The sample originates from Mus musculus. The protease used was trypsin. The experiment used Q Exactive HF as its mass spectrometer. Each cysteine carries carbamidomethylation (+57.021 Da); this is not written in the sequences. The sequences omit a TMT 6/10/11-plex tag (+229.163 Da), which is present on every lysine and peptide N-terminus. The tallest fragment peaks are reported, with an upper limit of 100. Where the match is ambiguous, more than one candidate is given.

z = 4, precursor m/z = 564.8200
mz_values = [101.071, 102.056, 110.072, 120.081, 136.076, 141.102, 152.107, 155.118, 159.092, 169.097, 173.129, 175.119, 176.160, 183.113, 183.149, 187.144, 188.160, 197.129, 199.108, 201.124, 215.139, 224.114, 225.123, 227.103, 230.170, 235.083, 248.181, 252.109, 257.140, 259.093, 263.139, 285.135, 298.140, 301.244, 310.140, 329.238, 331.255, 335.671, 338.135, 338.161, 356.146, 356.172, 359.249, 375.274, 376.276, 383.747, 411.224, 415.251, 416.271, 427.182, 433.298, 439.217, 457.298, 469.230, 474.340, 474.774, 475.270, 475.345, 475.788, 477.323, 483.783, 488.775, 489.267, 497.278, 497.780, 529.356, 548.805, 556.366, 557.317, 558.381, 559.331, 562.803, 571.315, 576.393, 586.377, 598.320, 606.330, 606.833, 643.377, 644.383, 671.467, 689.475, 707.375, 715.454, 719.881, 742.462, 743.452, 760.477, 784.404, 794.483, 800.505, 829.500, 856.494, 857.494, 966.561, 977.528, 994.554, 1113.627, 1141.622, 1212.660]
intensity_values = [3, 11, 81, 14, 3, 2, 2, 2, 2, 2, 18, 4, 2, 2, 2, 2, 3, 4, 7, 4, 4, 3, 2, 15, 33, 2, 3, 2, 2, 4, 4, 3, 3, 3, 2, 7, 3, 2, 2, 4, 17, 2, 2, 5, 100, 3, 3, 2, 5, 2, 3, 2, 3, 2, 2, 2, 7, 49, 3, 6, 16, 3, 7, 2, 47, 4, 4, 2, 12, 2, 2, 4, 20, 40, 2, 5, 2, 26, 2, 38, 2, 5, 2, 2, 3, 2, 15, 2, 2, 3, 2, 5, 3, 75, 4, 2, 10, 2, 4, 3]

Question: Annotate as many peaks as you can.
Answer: y1 at 376.276; y2 at 475.345; y3 at 576.393; y4 at 689.475; b1 at 329.238; b2 at 416.271; b3 at 529.356; b4 at 644.383; b5 at 743.452; b6 at 857.494; b7 at 994.554; b7++ at 497.780; b8 at 1141.622; b8++ at 571.315; b9 at 1212.660; b9++ at 606.833; b11++ at 719.881; b12++ at 784.404; y1-NH3 at 359.249; y3-H2O at 558.381; y4-H2O at 671.467; y5-H2O at 800.505; b7-NH3 at 977.528; b7-H2O++ at 488.775; b7-NH3++ at 489.267; b8-NH3++ at 562.803; b9-NH3++ at 598.320; a1 at 301.244; a5 at 715.454; a6 at 829.500; a7 at 966.561; a8 at 1113.627; internal AP-CO at 141.102; internal AP at 169.097; internal SL-CO at 173.129; internal SL-H2O at 183.113; internal LT-CO at 187.144; internal LT-H2O at 197.129; internal PE-CO at 199.108; internal SL at 201.124; internal LT at 215.139; internal NH-CO at 224.114; internal PE at 227.103; internal NH at 252.109; internal HF-CO at 257.140; internal EE at 259.093; internal HF at 285.135; internal APE at 298.140; internal PEE-H2O at 338.135; internal PEE at 356.146; internal HFA at 356.172; internal APEE at 427.182; internal PEEL at 469.230; immonium E at 102.056; immonium H at 110.072; immonium F at 120.081; tag ion at 230.170

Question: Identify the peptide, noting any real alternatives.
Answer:
  VSLDVNHFAPEELTVK 0.90

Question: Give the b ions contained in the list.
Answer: b1, b2, b3, b4, b5, b6, b7, b8, b9, b11 and b12.